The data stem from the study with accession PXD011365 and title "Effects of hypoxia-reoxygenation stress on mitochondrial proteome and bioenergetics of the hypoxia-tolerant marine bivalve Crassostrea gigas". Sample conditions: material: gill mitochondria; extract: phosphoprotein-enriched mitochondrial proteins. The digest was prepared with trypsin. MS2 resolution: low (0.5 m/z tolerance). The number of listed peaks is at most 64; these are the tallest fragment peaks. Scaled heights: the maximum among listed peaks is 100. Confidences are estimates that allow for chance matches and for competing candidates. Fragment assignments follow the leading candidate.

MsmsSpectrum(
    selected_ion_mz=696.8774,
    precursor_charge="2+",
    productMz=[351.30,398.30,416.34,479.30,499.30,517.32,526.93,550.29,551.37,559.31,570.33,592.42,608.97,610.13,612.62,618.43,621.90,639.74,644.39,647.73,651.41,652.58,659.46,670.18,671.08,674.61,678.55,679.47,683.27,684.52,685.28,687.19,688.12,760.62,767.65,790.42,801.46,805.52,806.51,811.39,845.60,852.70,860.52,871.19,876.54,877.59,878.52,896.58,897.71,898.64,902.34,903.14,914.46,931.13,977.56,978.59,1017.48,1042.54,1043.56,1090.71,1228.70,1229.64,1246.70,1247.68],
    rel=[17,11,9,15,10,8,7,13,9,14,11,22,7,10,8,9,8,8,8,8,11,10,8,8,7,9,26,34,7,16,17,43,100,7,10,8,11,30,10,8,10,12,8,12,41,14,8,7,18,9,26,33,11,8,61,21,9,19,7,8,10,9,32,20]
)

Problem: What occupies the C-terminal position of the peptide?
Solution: It is lysine (K).

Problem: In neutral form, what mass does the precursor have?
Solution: 1391.740 Da = 2 × (m/z − 1.00728).

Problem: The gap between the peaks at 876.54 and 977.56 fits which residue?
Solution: Difference 101.02, in line with threonine (T) (residue mass 101.05).

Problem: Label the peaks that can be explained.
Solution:
351.30  y3 +GFK
479.30  y4 +Q
592.42  y5 +L
805.52  y7 +NV
876.54  y8 +A
977.56  y9 +T
1090.71  y10 +L
416.34  b5
517.32  b6 +T
801.46  b9 +ANV
914.46  b10 +L
1042.54  b11 +Q
1246.70  b13 +GF
398.30  b5-H2O
499.30  b6-H2O
570.33  b7-H2O
685.28  b8-NH3
896.58  b10-H2O
1228.70  b13-H2O
688.12  prec-H2O++
806.51  y7 M+1
877.59  y8 M+1
978.59  y9 M+1
1043.56  b11 M+1
1247.68  b13 M+1

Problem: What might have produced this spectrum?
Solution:
* SGASLTANVLQGFK (99%)

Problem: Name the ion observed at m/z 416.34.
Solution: m/z 416.34 = b5; the first 5 residues (SGASL), charge 1+.

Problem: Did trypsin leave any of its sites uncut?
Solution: None were missed.